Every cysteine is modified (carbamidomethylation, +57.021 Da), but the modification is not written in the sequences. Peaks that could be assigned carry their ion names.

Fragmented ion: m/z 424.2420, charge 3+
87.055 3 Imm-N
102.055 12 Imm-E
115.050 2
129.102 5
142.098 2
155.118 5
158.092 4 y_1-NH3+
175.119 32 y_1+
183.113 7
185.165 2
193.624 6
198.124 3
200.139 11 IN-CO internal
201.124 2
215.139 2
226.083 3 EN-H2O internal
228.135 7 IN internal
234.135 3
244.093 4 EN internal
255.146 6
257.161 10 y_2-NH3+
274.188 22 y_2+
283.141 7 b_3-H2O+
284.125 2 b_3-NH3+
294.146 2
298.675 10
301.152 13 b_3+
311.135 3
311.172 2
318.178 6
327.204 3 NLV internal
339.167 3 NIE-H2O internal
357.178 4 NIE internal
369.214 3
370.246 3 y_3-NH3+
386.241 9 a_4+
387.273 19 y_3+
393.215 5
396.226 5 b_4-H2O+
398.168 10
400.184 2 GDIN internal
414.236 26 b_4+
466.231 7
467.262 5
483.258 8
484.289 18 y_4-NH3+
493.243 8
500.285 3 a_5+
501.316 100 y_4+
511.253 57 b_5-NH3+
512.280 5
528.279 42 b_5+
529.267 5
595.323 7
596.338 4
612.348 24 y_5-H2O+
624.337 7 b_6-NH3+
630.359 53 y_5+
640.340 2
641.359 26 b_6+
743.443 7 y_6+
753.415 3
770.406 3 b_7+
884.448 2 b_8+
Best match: KGDINIENLVR
Certainty: secure
Modifications: none
Chemical formula: C54H95N17O18
Theoretical neutral mass: 1269.7041 Da
Intensity explained: 80%
Cleavages seen: 8 of 10
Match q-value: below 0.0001

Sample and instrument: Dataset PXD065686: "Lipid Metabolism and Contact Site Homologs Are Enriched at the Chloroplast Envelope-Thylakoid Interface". Organism of origin: Lathyrus oleraceus. Experimental condition: material: chloroplast membrane fraction; extract: sucrose gradient membrane fraction, in-gel tryptic digest. Proteins were subjected to digestion with trypsin. Acquisition was done on Orbitrap Eclipse.